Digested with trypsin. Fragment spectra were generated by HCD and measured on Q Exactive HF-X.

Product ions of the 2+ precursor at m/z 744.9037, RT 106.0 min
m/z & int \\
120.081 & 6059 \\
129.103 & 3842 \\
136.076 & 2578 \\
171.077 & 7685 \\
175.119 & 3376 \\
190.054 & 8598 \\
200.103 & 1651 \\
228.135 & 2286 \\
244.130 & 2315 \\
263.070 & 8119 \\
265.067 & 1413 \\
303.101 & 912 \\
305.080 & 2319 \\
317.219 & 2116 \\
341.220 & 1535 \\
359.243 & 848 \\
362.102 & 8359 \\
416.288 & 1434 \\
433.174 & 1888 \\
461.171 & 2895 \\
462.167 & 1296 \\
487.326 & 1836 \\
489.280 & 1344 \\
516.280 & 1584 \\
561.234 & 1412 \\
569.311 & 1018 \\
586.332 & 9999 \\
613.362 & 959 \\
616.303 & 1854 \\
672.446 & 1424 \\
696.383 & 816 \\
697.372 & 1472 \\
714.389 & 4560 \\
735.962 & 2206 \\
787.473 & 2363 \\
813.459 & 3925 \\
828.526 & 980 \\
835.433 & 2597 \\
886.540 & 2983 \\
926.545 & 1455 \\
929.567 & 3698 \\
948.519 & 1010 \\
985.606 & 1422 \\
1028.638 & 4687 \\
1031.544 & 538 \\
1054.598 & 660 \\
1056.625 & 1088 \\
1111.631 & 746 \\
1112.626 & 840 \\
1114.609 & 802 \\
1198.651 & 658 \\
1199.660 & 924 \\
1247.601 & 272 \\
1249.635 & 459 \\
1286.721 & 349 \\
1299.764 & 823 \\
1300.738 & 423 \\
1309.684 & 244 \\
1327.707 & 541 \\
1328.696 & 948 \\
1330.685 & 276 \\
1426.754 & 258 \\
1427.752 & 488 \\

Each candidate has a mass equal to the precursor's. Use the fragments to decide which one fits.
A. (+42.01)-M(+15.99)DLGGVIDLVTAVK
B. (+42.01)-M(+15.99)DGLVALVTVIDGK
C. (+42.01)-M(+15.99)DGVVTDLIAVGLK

Answer: C, (+42.01)-M(+15.99)DGVVTDLIAVGLK. Matching b and y ions: 4 for A, 4 for B and 11 for C.

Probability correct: 0.99
Annotated peaks:
| m/z | ion |
|---|---|
| 129.10 | y1-H2O |
| 190.05 | b1 |
| 228.14 | internal AVG |
| 305.08 | b2 |
| 317.22 | y3 |
| 341.22 | internal IAVG |
| 362.10 | b3 |
| 416.29 | y4 |
| 433.17 | a4 |
| 461.17 | b4 |
| 487.33 | y5 |
| 828.53 | y8 |
| 929.57 | y9 |
| 1028.64 | y10 |
| 1299.76 | y13 |